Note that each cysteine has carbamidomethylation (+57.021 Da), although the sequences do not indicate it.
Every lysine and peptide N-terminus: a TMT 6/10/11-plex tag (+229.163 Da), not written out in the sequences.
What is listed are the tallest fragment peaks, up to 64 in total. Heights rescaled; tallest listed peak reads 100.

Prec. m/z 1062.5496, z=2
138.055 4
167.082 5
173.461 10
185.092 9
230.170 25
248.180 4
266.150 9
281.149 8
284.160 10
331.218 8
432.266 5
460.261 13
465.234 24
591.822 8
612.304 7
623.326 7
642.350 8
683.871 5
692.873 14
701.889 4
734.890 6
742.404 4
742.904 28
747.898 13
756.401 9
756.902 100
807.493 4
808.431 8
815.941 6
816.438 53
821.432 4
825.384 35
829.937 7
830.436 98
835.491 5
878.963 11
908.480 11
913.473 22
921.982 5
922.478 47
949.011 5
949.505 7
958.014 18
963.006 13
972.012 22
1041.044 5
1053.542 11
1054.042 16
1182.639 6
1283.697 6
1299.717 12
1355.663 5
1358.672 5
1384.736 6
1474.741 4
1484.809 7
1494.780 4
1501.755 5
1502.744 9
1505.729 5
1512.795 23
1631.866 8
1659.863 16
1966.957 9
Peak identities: 281.149 -> y2; 465.234 -> y4; 612.304 -> y5; 1299.717 -> y9; 331.218 -> b1; 460.261 -> b2; 623.326 -> b3; 825.384 -> b5; 1182.639 -> b6; 1283.697 -> b7; 642.350 -> b7²⁺; 1384.736 -> b8; 692.873 -> b8²⁺; 1512.795 -> b9; 756.902 -> b9²⁺; 1659.863 -> b10; 830.436 -> b10²⁺; 878.963 -> b11²⁺; 922.478 -> b12²⁺; 972.012 -> b13²⁺; 683.871 -> b8-H2O²⁺; 1494.780 -> b9-H2O; 747.898 -> b9-H2O²⁺; 821.432 -> b10-H2O²⁺; 913.473 -> b12-H2O²⁺; 963.006 -> b13-H2O²⁺; 432.266 -> a2; 1484.809 -> a9; 1631.866 -> a10; 1053.542 -> parent-H2O²⁺; 1054.042 -> parent-NH3²⁺; 167.082 -> int(PS-H2O); 185.092 -> int(PS); 266.150 -> int(PSV-H2O); 284.160 -> int(PSV); 230.170 -> intact tag
Suggested sequence: TEYSDKTTQFPSVY
Conf.: 0.99
Matched intensity: 71%; Cleavages seen: 12 of 13; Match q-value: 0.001; From protein: Calcium-binding tyrosine phosphorylation-regulated protein (CABYR, O75952); Taxon: Homo sapiens; Neutral mass: 2123.085 Da; Specificity: one end was not made by the enzyme; Order not fixed by the main ion series: S4-D5

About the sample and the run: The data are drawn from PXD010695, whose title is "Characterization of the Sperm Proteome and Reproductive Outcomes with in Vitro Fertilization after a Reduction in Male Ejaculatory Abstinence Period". Sample from Homo sapiens. The study asks why semen from a short ejaculatory abstinence gives better sperm quality and IVF outcomes. Normal men gave a semen sample after 3–7 days of abstinence and a second one after 1–3 hours, and sperm proteomes and protein lysine modifications were compared between the two abstinence periods. The sample: material: sperm from semen; clinical group: normal. Digestion enzyme: trypsin. How were the spectra acquired? On Orbitrap Fusion, using HCD.